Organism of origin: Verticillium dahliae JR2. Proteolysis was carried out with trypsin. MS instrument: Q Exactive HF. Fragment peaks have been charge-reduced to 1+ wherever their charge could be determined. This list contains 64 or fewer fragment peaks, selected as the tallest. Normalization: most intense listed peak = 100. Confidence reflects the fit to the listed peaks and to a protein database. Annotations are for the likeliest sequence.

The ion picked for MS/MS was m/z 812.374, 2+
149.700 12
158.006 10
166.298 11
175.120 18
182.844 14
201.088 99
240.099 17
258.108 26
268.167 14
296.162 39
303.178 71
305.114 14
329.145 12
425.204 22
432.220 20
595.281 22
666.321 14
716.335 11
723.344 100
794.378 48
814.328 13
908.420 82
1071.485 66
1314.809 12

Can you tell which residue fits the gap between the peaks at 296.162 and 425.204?
A difference of 129.042 is observed; it matches glutamate (E), residue mass 129.043.

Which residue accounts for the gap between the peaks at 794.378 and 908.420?
Here the gap is 114.042, a match for asparagine (N) with its residue mass of 114.043.

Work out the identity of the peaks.
ion	m/z
y1	175.120
internal-AE	201.088
internal-EQ-H2O	240.099
internal-EQ	258.108
a3	268.167
b3	296.162
y2	303.178
internal-AEQ	329.145
b4	425.204
y3	432.220
y4	595.281
y5	666.321
b6	716.335
y6	723.344
y7	794.378
y8	908.420
y9	1071.485

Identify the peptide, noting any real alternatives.
1. [Gln->pyro-Glu]-QLAEQYNAGAYEQR, 99%

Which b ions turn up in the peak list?
b3, b4 and b6.

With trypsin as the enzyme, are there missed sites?
None were missed.

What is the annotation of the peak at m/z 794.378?
m/z 794.378 is due to y7, that is, the last 7 residues (AGAYEQR), charge 1+.